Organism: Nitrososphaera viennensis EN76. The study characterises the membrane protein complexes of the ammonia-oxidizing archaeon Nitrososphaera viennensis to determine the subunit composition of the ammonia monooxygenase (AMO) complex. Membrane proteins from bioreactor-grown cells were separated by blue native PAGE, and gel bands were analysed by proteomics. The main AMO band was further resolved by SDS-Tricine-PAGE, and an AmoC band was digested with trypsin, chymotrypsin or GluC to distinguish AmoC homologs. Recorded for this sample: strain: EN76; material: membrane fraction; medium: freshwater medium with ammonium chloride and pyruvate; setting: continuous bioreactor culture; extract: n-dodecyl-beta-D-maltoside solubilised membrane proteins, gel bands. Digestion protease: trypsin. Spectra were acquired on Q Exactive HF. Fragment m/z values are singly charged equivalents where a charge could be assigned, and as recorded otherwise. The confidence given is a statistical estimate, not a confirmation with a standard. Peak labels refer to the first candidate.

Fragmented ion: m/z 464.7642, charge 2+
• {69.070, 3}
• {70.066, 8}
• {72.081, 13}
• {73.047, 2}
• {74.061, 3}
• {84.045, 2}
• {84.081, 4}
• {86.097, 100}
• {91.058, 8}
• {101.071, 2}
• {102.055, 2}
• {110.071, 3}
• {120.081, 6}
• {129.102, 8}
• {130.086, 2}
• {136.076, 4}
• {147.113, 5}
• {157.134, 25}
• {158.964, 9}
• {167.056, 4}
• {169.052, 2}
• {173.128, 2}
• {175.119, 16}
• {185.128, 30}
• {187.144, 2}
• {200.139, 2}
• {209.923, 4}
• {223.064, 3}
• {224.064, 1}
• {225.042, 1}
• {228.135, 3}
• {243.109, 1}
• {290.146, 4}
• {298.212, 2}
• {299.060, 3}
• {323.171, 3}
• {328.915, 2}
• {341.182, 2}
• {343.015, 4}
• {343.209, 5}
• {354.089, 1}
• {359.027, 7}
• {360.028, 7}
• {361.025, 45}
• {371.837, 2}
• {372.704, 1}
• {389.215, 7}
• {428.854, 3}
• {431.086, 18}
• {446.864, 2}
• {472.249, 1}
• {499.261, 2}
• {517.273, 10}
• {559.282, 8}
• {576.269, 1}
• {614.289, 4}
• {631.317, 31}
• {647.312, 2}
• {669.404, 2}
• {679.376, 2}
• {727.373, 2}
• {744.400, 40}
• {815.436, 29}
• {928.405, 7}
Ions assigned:
- y1+, 175.119
- y2+, 290.146
- y3+, 389.215
- y4+, 517.273
- y5+, 631.317
- y6+, 744.400
- y6++, 372.704
- y7+, 815.436
- b2+, 185.128
- b3+, 298.212
- y4-H2O+, 499.261
- y5-NH3+, 614.289
- y6-NH3+, 727.373
- a2+, 157.134
- LN-CO internal, 200.139
- LN internal, 228.135
- NQ internal, 243.109
- immonium V, 72.081
- immonium Q-NH3, 84.045
- immonium L/I, 86.097
- immonium Q, 101.071
Proposed peptide: IALNQVDR [near certain]
Precursor mass error: +0.1 ppm
Explained intensity: 60%
Bonds covered: 7 of 7
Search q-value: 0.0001
From protein: PepSY domain-containing protein (NVIE_013650, A0A060HG50)
Residues: 58-65
Measured neutral mass: 927.514 Da
Residues whose order the peaks leave open: none